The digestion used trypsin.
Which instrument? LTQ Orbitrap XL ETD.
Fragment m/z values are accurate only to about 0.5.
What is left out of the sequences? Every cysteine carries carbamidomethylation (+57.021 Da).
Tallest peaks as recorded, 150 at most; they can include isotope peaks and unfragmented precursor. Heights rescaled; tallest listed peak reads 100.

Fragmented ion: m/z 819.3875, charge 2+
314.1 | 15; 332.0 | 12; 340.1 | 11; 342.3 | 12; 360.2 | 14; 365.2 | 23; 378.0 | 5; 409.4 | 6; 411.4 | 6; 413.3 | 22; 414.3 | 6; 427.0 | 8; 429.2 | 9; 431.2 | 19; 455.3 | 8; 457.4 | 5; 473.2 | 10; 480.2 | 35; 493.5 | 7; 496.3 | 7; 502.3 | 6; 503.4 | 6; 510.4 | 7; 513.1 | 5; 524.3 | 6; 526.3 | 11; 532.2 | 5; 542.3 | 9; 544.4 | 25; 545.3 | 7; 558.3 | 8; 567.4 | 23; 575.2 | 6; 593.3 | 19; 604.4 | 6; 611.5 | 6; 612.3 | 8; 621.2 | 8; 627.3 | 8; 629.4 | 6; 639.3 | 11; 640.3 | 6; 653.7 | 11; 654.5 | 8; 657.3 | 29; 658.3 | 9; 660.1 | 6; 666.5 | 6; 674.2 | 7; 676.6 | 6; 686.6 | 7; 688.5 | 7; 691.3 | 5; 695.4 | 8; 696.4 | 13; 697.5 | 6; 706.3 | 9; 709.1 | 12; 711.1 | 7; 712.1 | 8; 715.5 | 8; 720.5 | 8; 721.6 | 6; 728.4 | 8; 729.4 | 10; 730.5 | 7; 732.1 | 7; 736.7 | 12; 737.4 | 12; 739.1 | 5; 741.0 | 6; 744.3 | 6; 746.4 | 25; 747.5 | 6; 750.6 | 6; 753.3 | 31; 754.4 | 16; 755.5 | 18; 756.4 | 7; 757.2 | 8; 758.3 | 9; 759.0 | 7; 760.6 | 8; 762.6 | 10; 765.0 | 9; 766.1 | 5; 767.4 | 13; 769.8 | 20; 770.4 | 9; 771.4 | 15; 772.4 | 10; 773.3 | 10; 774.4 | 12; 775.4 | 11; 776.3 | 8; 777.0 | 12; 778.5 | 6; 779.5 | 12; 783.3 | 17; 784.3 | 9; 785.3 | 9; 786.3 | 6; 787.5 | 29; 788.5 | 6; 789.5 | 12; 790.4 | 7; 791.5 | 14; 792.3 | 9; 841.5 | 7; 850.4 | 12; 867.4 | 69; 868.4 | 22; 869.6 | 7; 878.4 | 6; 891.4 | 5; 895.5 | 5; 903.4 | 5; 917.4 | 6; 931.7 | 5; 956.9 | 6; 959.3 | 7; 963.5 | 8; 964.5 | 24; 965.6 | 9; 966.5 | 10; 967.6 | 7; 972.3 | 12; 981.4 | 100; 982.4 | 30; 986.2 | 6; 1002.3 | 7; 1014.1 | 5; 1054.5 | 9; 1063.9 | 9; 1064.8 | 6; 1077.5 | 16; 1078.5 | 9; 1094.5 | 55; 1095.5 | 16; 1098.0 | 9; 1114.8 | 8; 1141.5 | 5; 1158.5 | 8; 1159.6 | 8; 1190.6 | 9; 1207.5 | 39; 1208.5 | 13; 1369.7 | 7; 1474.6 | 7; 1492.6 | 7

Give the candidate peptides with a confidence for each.
DDTVLLNGGGESSM[+15.9949]VK - very strong, 99%

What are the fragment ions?
b3-H2O+ = 314.1, b3+ = 332.0, b4-H2O+ = 413.3, b4-H2O+ 13C = 414.3, b4+ = 431.2, y4+ = 480.2, b5-H2O+ = 526.3, b5+ = 544.4, b5+ 13C = 545.3, y5+ = 567.4, a6+ = 629.4, b6-H2O+ = 639.3, b6-H2O+ 13C = 640.3, b6+ = 657.3, b6+ 13C = 658.3, y6+ = 696.4, y6+ 13C = 697.5, y7+ = 753.3, b7+ = 771.4, y9+ = 867.4, y10-H2O+ = 963.5, y10+ = 981.4, y10+ 13C = 982.4, b11-NH3+ = 1054.5, y11-NH3+ = 1077.5, y11-NH3+ 13C = 1078.5, y11+ = 1094.5, y11+ 13C = 1095.5, b12-NH3+ = 1141.5, b12+ = 1158.5, y12-NH3+ = 1190.6, y12+ = 1207.5, y12+ 13C = 1208.5, b15-NH3+ = 1474.6

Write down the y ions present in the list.
y4, y5, y6, y7, y9, y10, y11 and y12.